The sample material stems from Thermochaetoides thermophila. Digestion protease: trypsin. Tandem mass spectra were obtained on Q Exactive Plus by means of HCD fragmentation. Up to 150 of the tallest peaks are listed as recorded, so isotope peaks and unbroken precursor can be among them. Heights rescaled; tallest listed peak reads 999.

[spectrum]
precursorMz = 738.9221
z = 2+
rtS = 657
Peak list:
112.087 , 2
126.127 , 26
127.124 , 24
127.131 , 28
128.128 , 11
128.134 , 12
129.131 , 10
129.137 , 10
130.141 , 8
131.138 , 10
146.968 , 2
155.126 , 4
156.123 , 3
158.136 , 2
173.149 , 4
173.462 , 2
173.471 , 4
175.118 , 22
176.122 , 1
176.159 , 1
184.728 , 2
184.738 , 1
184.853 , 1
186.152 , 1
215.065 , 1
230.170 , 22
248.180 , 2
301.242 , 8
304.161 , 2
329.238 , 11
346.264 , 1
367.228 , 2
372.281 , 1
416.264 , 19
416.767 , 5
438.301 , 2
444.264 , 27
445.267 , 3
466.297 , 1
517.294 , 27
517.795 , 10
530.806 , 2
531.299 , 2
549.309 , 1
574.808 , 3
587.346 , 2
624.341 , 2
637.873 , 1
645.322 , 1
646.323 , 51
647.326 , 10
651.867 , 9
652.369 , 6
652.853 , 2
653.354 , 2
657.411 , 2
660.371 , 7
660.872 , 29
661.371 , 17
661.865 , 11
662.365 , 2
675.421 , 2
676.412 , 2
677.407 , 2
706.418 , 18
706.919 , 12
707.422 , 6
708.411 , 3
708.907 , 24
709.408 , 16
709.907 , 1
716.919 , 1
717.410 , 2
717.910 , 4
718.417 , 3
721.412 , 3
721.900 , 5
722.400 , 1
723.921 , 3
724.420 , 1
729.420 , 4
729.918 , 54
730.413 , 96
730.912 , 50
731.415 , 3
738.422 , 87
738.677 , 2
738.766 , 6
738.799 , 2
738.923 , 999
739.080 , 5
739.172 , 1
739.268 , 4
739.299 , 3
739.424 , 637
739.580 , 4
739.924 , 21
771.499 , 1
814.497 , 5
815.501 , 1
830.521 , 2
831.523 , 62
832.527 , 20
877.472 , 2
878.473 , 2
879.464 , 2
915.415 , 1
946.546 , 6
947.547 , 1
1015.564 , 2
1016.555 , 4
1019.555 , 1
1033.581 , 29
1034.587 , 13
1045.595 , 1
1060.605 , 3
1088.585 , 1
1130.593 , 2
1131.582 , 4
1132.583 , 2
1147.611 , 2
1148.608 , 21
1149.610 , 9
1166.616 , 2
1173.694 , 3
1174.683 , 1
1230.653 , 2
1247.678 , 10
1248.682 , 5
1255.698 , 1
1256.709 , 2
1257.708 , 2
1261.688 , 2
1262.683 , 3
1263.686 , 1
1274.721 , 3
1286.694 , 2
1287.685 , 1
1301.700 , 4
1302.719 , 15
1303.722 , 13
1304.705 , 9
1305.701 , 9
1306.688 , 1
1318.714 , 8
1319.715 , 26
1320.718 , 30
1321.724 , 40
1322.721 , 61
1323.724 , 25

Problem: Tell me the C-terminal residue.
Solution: The residue is arginine (R).

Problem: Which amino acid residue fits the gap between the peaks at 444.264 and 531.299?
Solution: A difference of 87.035 is observed; it matches serine (S), residue mass 87.032.

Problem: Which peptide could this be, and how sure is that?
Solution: [+229.1629]-VDSDGK[+229.1629]IER
Est. probability: 99%

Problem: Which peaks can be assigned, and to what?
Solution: prec++ = 738.923, prec-NH3++ = 730.413, y(5) = 831.523, prec-H2O++ = 729.918, b(4) = 646.323, prec-NH3++ 13C = 730.912, y(7) = 1033.581, reporter = 127.131, b(2) = 444.264, y(7)++ = 517.294, reporter = 126.127, reporter = 127.124, y(1) = 175.118, intact tag = 230.170, y(8) = 1148.608, y(5) 13C = 832.527, y(5)++ = 416.264, b(8) = 1302.719, y(7) 13C = 1034.587, b(8) 13C = 1303.722, reporter = 128.134, reporter = 128.128, b(1) = 329.238, reporter = 129.131, reporter = 129.137, y(7)++ 13C = 517.795, b(4) 13C = 647.326, reporter = 131.138, b(8)++ = 651.867, y(8) 13C = 1149.610, reporter = 130.141, a(1) = 301.242, y(6) = 946.546, b(8)++ 13C = 652.369, y(5)++ 13C = 416.767, y(5)-NH3 = 814.497, y(8)-NH3 = 1131.582, y(7)-NH3 = 1016.555, b(6) = 1060.605, b(7) = 1173.694, prec-NH3++ 13C2 = 731.415, y(8)++ = 574.808, b(2) 13C = 445.267, int(GK[+229.1629]IE) = 657.411, b(6)++ = 530.806, b(3) = 531.299, y(2) = 304.161, y(7)-H2O = 1015.564, y(8)-H2O = 1130.593, y(8)-NH3 13C = 1132.583, b(7)++ = 587.346, immonium R-NH3 = 112.087, y(5)-NH3 13C = 815.501, y(6) 13C = 947.547, y(1) 13C = 176.122

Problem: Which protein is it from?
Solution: 40S ribosomal protein S27a-like protein (CTHT_0018840, G0S2X5, Chaetomium thermophilum), residues 108 to 116.

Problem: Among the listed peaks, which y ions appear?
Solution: y1, y2, y5, y6, y7 and y8.